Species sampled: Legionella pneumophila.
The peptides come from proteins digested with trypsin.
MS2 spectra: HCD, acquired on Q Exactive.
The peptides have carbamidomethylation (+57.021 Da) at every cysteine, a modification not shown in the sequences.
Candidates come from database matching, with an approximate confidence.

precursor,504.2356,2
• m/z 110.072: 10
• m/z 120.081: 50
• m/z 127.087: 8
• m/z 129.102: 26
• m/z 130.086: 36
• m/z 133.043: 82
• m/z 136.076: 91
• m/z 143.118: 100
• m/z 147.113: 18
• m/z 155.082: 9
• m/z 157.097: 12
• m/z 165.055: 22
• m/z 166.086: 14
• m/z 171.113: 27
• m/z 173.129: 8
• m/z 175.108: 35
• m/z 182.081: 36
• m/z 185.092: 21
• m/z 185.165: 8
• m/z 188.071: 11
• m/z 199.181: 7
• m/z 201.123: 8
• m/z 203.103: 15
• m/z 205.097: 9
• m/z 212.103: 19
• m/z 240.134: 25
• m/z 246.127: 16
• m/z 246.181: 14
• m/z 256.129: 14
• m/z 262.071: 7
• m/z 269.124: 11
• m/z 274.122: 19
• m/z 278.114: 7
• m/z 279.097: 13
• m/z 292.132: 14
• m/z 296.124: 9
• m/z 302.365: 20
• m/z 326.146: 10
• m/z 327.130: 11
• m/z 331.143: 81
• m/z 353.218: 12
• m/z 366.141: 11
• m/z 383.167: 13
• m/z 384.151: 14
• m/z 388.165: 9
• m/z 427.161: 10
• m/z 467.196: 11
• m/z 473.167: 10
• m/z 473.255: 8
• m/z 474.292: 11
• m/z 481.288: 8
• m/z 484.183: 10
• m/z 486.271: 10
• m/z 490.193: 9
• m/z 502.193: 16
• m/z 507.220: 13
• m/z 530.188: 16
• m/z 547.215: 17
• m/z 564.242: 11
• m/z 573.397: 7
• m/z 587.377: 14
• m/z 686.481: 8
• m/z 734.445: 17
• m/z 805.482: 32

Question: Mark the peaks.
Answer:
182.081,y1 +Y
296.124,y2 +N
507.220,y4 +PN
564.242,y5 +G
171.113,b2 +GI
331.143,b3 +C
278.114,y2-H2O
279.097,y2-NH3
490.193,y4-NH3
547.215,y5-NH3
143.118,a2
269.124,internal-GPN
326.146,internal-PNN
383.167,internal-GPNN
133.043,imm. C(cam)
136.076,imm. Y

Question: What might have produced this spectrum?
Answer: GICLGPNNY
Probability: 99%

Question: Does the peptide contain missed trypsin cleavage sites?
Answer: Count: 0.

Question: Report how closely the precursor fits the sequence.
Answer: The mass error is +2.4 ppm, as the calculated m/z is 504.2344.